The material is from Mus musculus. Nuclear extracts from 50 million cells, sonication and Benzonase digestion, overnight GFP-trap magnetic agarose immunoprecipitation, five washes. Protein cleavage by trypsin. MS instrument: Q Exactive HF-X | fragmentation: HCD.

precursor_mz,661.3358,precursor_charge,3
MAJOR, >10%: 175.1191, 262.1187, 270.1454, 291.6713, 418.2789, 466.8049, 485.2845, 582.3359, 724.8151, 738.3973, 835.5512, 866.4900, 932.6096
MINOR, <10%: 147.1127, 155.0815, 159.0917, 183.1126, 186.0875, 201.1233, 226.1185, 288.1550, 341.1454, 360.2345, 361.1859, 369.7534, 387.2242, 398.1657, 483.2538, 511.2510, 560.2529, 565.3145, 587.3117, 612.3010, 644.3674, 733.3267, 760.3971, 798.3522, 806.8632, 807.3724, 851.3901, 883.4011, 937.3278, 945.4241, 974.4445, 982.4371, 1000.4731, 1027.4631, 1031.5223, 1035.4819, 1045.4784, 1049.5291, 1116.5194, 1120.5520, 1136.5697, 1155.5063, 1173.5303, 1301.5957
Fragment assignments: {"y1 +R": 175.1191, "y5": 485.2845, "y6 +P": 582.3359, "y6^2+": 291.6713, "y10": 866.4900, "b3 +SSL": 288.1550, "b4 +V": 387.2242, "b10": 974.4445, "b11 +A": 1045.4784, "b12 +A": 1116.5194, "b13 +G": 1173.5303, "b15 +AG": 1301.5957, "y6-17": 565.3145, "b3-18": 270.1454, "b5-18": 483.2538, "b6-18": 612.3010, "b11-18": 1027.4631, "PG internal": 155.0815, "SL-18 internal": 183.1126, "GAG internal": 186.0875, "SL internal": 201.1233}
Candidate peptides: {"SSLVNESEGAAAGAGVPGPGVR": "90%"}
Chemical formula: C82H136N26O31
Calculated monoisotopic mass: 1980.9865 Da
Matched intensity: 44%
Cleavages seen: 10 of 21
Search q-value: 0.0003
Observed mass: 1980.986 Da
Residues whose order the peaks leave open: S1-L3, N5-A10, A14-G15, G18-V21